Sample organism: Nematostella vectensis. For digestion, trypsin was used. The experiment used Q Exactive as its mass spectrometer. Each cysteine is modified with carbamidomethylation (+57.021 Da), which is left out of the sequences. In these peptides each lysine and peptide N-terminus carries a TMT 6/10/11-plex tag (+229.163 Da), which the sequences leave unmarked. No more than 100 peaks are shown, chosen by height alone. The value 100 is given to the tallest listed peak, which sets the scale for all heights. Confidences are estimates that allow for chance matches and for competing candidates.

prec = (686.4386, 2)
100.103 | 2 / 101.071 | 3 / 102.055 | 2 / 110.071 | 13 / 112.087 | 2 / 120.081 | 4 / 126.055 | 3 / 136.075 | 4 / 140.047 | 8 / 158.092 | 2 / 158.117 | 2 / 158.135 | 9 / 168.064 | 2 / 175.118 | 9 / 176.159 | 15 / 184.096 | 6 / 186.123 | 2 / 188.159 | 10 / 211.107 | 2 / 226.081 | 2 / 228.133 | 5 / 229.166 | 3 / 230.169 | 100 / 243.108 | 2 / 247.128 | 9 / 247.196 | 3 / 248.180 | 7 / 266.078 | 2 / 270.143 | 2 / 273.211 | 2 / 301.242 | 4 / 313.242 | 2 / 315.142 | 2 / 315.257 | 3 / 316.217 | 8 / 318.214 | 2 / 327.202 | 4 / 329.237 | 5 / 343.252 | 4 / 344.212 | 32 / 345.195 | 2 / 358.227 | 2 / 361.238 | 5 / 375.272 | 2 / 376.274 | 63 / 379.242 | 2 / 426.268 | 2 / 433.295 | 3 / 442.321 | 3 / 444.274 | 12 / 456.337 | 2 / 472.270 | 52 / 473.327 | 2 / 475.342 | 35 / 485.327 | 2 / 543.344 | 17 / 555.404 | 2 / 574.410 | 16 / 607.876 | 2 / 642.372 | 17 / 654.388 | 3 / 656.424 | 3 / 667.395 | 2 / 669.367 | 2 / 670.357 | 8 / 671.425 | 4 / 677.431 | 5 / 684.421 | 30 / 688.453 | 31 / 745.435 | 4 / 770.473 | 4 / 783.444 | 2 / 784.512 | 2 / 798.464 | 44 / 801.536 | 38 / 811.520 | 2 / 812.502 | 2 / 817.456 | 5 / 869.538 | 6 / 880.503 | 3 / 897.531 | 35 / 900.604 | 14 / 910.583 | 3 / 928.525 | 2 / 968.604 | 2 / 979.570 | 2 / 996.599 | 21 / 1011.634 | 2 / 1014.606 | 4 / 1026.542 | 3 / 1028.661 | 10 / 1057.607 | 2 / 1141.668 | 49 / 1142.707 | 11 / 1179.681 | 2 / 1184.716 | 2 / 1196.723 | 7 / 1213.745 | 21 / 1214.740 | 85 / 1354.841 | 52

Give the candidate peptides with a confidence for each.
NQVLNVVK - secure

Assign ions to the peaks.
230.169 (intact tag), 376.274 (y1), 472.270 (b2), 798.464 (b5), 801.536 (y5), 897.531 (b6), 475.342 (y2), 344.212 (b1), 688.453 (y4), 684.421 (b4), 996.599 (b7), 543.344 (a3), 574.410 (y3), 900.604 (y6), 444.274 (a2), 1028.661 (y7), 316.217 (a1), 869.538 (a6), 677.431 (p-H2O(2+)), 228.133 (internal-QV), 770.473 (a5), 671.425 (y4-NH3), 327.202 (internal-VLN), 656.424 (a4), 101.071 (immonium Q), 880.503 (b6-NH3), 784.512 (y5-NH3), 1011.634 (y7-NH3), 979.570 (b7-NH3), 426.268 (internal-VLNV), 968.604 (a7), 667.395 (b4-NH3)